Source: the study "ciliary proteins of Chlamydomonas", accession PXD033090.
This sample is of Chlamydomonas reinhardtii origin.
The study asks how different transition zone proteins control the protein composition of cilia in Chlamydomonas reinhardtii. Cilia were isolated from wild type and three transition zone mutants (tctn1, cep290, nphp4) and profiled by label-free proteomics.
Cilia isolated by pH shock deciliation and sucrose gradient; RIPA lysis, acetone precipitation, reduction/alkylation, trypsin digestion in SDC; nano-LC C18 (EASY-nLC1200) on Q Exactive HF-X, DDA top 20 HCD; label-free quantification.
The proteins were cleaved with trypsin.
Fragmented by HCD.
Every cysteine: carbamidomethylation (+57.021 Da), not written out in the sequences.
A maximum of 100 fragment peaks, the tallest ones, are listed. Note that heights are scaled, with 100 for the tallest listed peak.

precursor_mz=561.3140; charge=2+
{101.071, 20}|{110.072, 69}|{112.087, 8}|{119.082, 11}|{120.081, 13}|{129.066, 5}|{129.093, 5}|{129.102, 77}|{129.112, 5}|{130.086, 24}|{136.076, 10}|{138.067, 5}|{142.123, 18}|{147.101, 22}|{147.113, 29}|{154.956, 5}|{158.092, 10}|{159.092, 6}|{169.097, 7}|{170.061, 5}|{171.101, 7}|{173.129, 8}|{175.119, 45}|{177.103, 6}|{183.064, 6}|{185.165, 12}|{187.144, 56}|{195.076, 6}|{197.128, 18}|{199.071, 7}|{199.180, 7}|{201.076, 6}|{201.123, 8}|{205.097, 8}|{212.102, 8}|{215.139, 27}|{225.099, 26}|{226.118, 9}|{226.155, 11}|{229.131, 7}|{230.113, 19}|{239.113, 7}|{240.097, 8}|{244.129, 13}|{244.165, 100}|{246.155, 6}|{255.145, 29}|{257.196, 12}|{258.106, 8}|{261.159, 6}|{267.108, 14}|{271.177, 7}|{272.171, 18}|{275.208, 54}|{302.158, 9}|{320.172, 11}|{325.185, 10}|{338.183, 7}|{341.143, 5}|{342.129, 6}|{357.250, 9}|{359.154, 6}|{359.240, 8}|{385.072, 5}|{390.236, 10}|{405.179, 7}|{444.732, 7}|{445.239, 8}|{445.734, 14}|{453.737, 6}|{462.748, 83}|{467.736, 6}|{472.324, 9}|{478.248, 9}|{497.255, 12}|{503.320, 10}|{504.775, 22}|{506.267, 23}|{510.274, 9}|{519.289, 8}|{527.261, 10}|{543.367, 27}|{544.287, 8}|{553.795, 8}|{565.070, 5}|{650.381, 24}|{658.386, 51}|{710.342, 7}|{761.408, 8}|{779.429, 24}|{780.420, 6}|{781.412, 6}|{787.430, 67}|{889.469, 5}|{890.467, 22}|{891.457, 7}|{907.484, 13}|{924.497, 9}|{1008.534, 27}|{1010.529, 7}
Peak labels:
ion	m/z
immonium Q	101.07
immonium F	120.08
y1-18	129.10
y1-17	130.09
y1	147.11
a2	187.14
b2-18	197.13
b2	215.14
y2-18	257.20
y2	275.21
b3-18	325.19
internal TQE-18	341.14
internal TQE	359.15
y3	390.24
internal QEF	405.18
y7-18^2	445.24
y7-17^2	445.73
y4	503.32
y8^2	504.78
y5	650.38
y6	779.43
y7-18	889.47
y7-17	890.47
y7	907.48
y8	1008.53
Best hit: ITQEFLDKK - 0.99
PTMs: none
Formula: C51H84N12O16
Mass error: +0.6 ppm
Intensity explained: 34%
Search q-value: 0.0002
Neutral mass: 1120.613 Da
Stretches of unproven order: none